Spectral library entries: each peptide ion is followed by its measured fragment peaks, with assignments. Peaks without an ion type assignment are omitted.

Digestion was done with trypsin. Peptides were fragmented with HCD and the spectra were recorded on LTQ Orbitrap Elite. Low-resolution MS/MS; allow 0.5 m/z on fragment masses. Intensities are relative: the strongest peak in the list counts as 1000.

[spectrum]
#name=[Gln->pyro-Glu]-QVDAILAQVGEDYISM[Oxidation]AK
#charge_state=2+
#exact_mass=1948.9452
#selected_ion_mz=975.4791
mass/charge,Int.,Annotation
200.19,99,y2-H2O
326.11,265,b3
369.28,252,a4
397.17,976,b4
398.09,114,b4 iso1
452.24,391,y4
482.24,461,a5
510.27,1000,b5
511.28,245,b5 iso1
623.35,529,b6
624.32,66,b6 iso1
694.39,179,b7
728.52,111,y6
805.44,69,b8-NH3
843.32,125,y7
921.61,63,b9
972.37,117,y8
1029.48,441,y9
1030.44,276,y9 iso1
1110.49,81,y10-H2O
1128.64,230,y10
1129.64,73,y10 iso1
1239.62,152,y11-NH3
1240.60,81,y11-NH3 iso1
1256.75,208,y11
1327.67,202,y12
1328.76,78,y12 iso1
1440.72,220,y13
How sure: 99%

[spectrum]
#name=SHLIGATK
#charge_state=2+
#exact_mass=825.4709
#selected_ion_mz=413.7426
mass/charge,Int.,Annotation
110.11,133,H immonium
129.09,354,y1-H2O
147.10,265,y1
197.12,187,a2
207.11,57,b2-H2O
225.12,1000,b2
230.20,110,y2-H2O
248.18,208,y2
319.25,67,y3
338.18,412,b3
358.24,49,y4-H2O
370.32,424,y7++
376.21,242,y4
377.28,52,y4 iso1
404.95,85,parent-H2O++
451.29,41,b4
471.25,42,y5-H2O
489.34,304,y5
508.29,61,b5
579.36,84,b6
584.38,60,y6-H2O
602.44,548,y6
603.41,138,y6 iso1
How sure: 99%